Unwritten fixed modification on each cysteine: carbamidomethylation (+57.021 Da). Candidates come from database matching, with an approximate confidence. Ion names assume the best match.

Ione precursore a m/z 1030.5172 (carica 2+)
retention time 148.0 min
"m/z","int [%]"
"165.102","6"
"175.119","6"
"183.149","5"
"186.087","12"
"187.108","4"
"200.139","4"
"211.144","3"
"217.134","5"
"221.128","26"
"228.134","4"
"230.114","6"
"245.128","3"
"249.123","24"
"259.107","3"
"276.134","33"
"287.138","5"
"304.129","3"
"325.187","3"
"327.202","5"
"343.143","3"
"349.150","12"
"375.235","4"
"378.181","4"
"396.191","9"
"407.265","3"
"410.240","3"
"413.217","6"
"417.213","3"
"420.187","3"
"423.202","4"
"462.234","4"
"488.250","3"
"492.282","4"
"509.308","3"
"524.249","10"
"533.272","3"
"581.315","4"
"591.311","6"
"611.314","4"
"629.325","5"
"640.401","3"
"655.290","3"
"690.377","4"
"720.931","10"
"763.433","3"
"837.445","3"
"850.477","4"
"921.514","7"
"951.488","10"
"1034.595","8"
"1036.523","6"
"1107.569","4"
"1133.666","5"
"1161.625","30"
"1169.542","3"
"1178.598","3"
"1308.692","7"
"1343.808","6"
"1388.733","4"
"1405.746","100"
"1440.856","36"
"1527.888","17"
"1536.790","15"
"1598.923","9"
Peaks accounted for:
175.12  y1+
183.15  int(PI-CO)
187.11  int(VS)
200.14  int(IN-CO)
211.14  int(PI)
217.13  int(PF-CO)
221.13  a2+
228.13  int(IN)
245.13  int(PF)
249.12  b2+
276.13  int(FQ)
325.19  int(PIN)
375.24  y3+
378.18  b3-H2O+
396.19  b3+
423.20  int(FFQ)
524.25  b4+
581.32  y10++
591.31  y5+
655.29  b5+
690.38  y6+
837.45  y7+
951.49  y8+
1161.63  y10+
1308.69  y11+
1405.75  y12+
1536.79  y13+
Proposed peptide: TFFQMPFPINFVSESIR
Confidence: 99%
Alternative assignments: nothing close
Modified residues: none
Chemical formula: C98H142N22O25S
Precursor error: -1.9 ppm
Share of listed intensity explained: 60%
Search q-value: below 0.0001
Species: Dicentrarchus labrax
Precursor neutral mass: 2059.020 Da
Stretches of unproven order: T1-F2, P8-I9, S13-E14, S15-I16
Probably co-isolated: ANYLASPPLVIAYAIAGTVR, 2+, precursor 1030.58. Ions: b2+ 186.09, b3+ 349.15, b4+ 462.23, b5+ 533.27, y8+ 850.48, y9+ 921.51, y10+ 1034.60, y11+ 1133.67, y13+ 1343.81, y14+ 1440.86, y15+ 1527.89, y16+ 1598.92

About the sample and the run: Sample source (organism): Dicentrarchus labrax. Cleavage enzyme: trypsin. The peptides were measured on Q Exactive.